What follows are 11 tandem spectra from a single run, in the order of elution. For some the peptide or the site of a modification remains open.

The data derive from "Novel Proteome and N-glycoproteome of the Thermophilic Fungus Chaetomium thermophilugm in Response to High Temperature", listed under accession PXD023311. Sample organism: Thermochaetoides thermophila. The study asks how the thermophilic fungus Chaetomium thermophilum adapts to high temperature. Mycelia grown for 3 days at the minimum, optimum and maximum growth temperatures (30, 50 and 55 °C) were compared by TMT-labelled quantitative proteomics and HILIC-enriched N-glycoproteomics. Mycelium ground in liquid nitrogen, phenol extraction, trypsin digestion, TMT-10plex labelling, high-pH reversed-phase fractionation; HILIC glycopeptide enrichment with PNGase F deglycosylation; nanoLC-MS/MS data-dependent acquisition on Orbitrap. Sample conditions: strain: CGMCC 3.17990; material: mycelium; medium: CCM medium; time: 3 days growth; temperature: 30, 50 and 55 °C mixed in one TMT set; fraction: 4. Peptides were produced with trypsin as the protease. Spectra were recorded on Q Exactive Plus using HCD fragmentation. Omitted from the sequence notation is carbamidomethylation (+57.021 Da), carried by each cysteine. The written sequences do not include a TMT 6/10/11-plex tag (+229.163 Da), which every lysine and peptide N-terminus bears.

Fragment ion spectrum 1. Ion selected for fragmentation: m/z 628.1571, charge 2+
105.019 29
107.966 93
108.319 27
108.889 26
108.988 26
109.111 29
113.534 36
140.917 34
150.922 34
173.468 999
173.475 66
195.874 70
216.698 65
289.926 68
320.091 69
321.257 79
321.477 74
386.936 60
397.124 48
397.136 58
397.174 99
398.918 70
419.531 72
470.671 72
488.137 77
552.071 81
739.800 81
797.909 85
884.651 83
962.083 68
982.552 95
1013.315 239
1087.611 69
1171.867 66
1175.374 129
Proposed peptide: not identified

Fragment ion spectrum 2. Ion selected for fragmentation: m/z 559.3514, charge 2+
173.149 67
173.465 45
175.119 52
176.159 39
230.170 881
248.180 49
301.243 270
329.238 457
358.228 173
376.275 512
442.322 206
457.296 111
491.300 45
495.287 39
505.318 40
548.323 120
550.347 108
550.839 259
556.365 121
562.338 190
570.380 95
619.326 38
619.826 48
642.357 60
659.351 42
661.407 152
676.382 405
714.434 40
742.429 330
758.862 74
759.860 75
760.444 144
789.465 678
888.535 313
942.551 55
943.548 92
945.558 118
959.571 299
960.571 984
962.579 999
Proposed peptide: VIGGADK [0.70]
Ion assignments: 376.28 -> y1, 491.30 -> y2, 562.34 -> y3, 676.38 -> y5, 789.47 -> y6, 329.24 -> b1, 442.32 -> b2, 556.37 -> b4, 742.43 -> b6, 659.35 -> y5-NH3, 301.24 -> a1, 714.43 -> a6, 550.35 -> p-H2O^2+, 550.84 -> p-NH3^2+, 230.17 -> tag ion

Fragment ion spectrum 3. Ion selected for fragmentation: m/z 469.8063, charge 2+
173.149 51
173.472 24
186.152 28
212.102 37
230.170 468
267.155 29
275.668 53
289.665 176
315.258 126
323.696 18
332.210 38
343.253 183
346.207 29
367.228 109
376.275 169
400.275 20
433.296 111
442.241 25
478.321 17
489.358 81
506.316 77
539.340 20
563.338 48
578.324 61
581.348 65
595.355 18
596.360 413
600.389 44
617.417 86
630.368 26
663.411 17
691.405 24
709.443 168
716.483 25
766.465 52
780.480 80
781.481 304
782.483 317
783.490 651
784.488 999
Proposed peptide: none found

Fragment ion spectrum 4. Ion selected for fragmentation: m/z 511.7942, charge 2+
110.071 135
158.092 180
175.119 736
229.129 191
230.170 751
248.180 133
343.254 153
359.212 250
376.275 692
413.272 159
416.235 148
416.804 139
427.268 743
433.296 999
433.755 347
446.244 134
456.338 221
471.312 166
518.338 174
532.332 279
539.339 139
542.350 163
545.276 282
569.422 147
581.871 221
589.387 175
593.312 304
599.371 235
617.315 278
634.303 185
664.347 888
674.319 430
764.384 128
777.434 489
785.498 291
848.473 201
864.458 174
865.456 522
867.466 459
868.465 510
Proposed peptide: ESFALAR [0.80]
Ion assignments: 175.12 -> y1, 359.21 -> b1, 446.24 -> b2, 593.31 -> b3, 664.35 -> b4, 777.43 -> b5, 848.47 -> b6, 158.09 -> y1-NH3, 229.13 -> y2-NH3, 230.17 -> tag ion

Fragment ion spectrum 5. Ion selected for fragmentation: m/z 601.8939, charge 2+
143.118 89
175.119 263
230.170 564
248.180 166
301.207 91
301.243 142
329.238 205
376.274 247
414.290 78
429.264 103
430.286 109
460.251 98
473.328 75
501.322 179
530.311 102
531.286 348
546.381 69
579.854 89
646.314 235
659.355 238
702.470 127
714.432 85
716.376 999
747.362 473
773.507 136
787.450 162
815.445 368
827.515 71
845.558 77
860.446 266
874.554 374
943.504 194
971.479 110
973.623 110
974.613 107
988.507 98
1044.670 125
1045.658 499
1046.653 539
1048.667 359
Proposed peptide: VTAVGGIK [0.90]
Elemental formula: C49[13C]8H101N11[15N]2O14
Protein match: Lon protease homolog 2, peroxisomal (CTHT_0033370, G0S5R7)
Residues whose order the peaks leave open: V4-G5
Ion assignments: 376.27 -> y1, 546.38 -> y3, 702.47 -> y5, 773.51 -> y6, 874.55 -> y7, 329.24 -> b1, 430.29 -> b2, 501.32 -> b3, 714.43 -> b6, 827.52 -> b7, 429.26 -> y7-NH3^2+, 301.24 -> a1, 473.33 -> a3, 230.17 -> tag ion

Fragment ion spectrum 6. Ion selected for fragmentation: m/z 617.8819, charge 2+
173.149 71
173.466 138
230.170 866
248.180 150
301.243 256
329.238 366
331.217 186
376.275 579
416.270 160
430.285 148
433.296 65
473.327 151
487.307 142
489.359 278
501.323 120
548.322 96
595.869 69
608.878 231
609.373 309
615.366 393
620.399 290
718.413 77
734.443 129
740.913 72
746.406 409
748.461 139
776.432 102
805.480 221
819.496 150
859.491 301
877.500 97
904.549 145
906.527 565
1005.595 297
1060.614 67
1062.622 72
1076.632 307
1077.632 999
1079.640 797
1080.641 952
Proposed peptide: TVANMIK [0.60] or VSAQMLK [0.30]
More than one sequence is compatible with the scan.
Ion assignments, assuming the first: 376.28 -> y1, 489.36 -> y2, 620.40 -> y3, 734.44 -> y4, 805.48 -> y5, 904.55 -> y6, 331.22 -> b1, 430.29 -> b2, 501.32 -> b3, 615.37 -> b4, 746.41 -> b5, 859.49 -> b6, 473.33 -> a3, 718.41 -> a5, 608.88 -> p-H2O^2+, 609.37 -> p-NH3^2+, 230.17 -> tag ion

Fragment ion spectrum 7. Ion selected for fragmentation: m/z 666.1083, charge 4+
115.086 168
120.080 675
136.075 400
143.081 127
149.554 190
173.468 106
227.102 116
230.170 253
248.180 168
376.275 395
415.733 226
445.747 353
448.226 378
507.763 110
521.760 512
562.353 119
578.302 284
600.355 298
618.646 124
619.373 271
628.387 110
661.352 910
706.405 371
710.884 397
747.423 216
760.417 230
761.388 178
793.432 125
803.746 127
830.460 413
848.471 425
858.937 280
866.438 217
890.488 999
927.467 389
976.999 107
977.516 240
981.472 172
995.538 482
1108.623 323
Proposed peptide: VGLGHVVADEDVVYICSGWK [0.90]
Elemental formula: C115[13C]8H191N27[15N]2O34S
Protein match: Putative GTP-binding protein (CTHT_0028660, G0S7S6)
Residues whose order the peaks leave open: V1-D11, Y14-I15
Ion assignments: 376.28 -> y1, 562.35 -> y2, 619.37 -> y3, 706.41 -> y4, 866.44 -> y5, 661.35 -> b11^2+, 710.88 -> b12^2+, 760.42 -> b13^2+, 136.08 -> Imm-Y, 230.17 -> tag ion

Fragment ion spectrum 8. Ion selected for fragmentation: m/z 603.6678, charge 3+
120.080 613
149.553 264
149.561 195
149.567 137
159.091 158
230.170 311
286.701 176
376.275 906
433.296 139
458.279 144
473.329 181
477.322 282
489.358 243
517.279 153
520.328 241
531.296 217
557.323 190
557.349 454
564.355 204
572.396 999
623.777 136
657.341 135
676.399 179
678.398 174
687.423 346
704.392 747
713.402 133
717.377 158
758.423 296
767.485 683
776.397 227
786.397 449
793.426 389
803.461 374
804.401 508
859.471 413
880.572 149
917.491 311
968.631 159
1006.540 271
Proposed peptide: DSVWSLVDNSTK [0.90]
Elemental formula: C74[13C]8H131N17[15N]2O26
Protein match: Putative pre-mRNA splicing factor (CTHT_0071250, G0SFL3)
Residues whose order the peaks leave open: D1-V3
Ion assignments: 376.28 -> y1, 477.32 -> y2, 564.36 -> y3, 678.40 -> y4, 793.43 -> y5, 531.30 -> b3, 717.38 -> b4, 804.40 -> b5, 917.49 -> b6, 776.40 -> y5-NH3, 786.40 -> b5-H2O, 159.09 -> Imm-W, 230.17 -> tag ion

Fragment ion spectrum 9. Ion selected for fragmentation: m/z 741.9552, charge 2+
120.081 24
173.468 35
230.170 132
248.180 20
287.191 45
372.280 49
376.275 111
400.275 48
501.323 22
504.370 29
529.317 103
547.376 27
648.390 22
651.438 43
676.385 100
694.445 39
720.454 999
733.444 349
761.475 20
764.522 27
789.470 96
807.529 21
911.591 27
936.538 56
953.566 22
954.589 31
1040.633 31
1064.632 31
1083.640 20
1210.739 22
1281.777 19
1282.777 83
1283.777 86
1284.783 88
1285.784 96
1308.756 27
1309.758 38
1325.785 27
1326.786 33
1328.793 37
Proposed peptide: not identified

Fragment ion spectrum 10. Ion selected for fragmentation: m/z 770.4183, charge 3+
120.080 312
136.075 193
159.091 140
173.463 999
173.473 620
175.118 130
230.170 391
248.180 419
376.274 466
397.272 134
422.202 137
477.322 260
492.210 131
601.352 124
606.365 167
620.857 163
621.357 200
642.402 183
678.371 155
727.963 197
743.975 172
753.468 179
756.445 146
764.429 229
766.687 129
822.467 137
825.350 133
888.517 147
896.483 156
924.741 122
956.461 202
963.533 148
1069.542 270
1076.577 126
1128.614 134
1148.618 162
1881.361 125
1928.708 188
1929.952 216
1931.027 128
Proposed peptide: ELAVGGVTGNILYDWFIGR [0.85]
Elemental formula: C105[13C]4H166N25[15N]O29
Protein match: Delta(14)-sterol reductase (CTHT_0022090, G0S405)
Residues whose order the peaks leave open: E1-V4, V7-I11, Y13-D14, W15-G18
Ion assignments: 175.12 -> y1, 678.37 -> y5, 956.46 -> y7, 1069.54 -> y8, 642.40 -> b4, 756.45 -> b6, 120.08 -> Imm-F, 136.08 -> Imm-Y, 159.09 -> Imm-W, 230.17 -> tag ion

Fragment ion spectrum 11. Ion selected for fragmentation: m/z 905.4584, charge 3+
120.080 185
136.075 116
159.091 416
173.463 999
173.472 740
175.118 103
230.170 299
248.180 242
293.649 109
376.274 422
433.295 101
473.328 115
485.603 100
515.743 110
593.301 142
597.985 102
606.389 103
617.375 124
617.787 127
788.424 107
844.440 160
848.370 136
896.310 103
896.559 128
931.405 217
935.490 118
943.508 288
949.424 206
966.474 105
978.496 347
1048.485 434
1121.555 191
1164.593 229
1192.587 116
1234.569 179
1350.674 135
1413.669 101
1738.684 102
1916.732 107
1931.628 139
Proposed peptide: unknown